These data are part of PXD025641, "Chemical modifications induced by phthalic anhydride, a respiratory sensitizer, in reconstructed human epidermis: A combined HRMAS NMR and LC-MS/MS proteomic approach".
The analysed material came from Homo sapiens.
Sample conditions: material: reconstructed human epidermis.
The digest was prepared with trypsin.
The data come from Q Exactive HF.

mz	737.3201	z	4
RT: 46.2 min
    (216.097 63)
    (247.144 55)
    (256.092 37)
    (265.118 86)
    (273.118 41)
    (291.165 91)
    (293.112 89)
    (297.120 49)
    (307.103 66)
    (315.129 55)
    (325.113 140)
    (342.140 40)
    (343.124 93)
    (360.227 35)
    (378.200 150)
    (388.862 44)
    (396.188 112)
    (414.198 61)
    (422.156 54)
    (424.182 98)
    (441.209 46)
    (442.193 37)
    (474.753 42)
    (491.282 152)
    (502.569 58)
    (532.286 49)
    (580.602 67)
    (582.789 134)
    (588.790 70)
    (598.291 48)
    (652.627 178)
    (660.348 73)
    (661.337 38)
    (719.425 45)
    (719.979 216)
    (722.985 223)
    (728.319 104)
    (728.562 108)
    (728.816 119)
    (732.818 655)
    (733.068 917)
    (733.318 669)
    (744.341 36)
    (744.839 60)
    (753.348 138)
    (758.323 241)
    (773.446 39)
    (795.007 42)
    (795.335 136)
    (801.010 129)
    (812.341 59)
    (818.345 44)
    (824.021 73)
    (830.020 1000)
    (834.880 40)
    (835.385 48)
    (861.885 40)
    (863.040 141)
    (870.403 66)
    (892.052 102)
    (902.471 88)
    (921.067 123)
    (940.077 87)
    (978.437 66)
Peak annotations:
| m/z | ion |
|---|---|
| 216.097 | int SQ |
| 256.092 | b3-NH3 |
| 273.118 | b3 |
| 342.140 | b4-H2O |
| 343.124 | b4-NH3 |
| 388.862 | y10³⁺ |
| 441.209 | b5-H2O |
| 442.193 | b5-NH3 |
| 474.753 | y8²⁺ |
| 502.569 | y13³⁺ |
| 580.602 | y15³⁺ |
| 582.789 | y10²⁺ |
| 652.627 | y17³⁺ |
| 719.979 | y19³⁺ |
| 732.818 | precursor-H2O⁴⁺ |
| 733.068 | precursor-NH3⁴⁺ |
| 733.318 | precursor-NH3⁴⁺ isotope |
| 744.341 | y13-H2O²⁺ |
| 744.839 | y13-NH3²⁺ |
| 753.348 | y13²⁺ |
| 758.323 | y20³⁺ |
| 801.010 | y21³⁺ |
| 830.020 | y22³⁺ |
| 834.880 | y14²⁺ |
| 835.385 | y14²⁺ isotope |
| 861.885 | y15-NH3²⁺ |
| 863.040 | y23³⁺ |
| 870.403 | y15²⁺ |
| 892.052 | y24³⁺ |
| 921.067 | y25³⁺ |
| 940.077 | y26³⁺ |
| 978.437 | y17²⁺ |
Proposed peptide: QGSSVSQDSDSEAYPEDSERRSESASR, probability 99%
Precursor error: +0.2 ppm; Bonds covered: 14 of 26; Protein: Filaggrin (FLG, P20930); Protein positions: 3859-3885; Organism: Homo sapiens; Residues whose order the peaks leave open: S9-D10, S11-E12, P15-D17, S18-E19, R20-R27